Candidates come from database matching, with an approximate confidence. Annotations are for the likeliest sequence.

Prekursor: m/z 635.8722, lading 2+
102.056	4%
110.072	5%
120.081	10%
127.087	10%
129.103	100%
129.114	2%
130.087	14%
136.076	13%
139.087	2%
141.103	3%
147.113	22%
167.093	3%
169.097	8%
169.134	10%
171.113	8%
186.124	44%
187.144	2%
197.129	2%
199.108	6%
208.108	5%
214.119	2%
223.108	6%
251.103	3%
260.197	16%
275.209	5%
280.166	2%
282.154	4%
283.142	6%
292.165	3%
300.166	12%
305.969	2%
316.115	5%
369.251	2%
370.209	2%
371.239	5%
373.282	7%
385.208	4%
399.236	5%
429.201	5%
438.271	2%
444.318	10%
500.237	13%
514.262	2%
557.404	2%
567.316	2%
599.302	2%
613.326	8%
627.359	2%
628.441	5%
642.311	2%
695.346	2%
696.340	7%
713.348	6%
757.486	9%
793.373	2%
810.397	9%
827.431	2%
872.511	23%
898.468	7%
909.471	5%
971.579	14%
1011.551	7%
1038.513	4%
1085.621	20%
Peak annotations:
  147.11 y1
  260.20 y2
  373.28 y3
  444.32 y4
  557.40 y5
  628.44 y6
  757.49 y7
  872.51 y8
  971.58 y9
  1085.62 y10
  186.12 b2
  300.17 b3
  399.24 b4
  514.26 b5
  827.43 b8
  898.47 b9
  1011.55 b10
  129.10 y1-H2O
  130.09 y1-NH3
  169.10 b2-NH3
  282.15 b3-H2O
  283.14 b3-NH3
  810.40 b8-NH3
  371.24 a4
  627.36 precursor-NH3^2
  214.12 int(NV)
  316.12 int(DEA)
  369.25 int(ALAI)
  385.21 int(EALA)
  429.20 int(DEAL)
  102.06 imm(E)
Candidates, best first:
1. GKNVDEALAILK, probability 99%
PTMs: none; Elemental formula: C56H99N15O18; Calculated mass: 1269.7293 Da; Mass error: +0.5 ppm; Explained intensity: 70%; Protein match: Large ribosomal subunit protein uL22 (rplV, Q18CG1); Measured neutral mass: 1269.730 Da

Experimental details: The sample comes from Clostridioides difficile 630. Experimental condition: strain: 630; material: spores; extract: total spore proteins, urea 8 M. Peptides were generated by digestion with trypsin. Acquired on Q Exactive HF with HCD.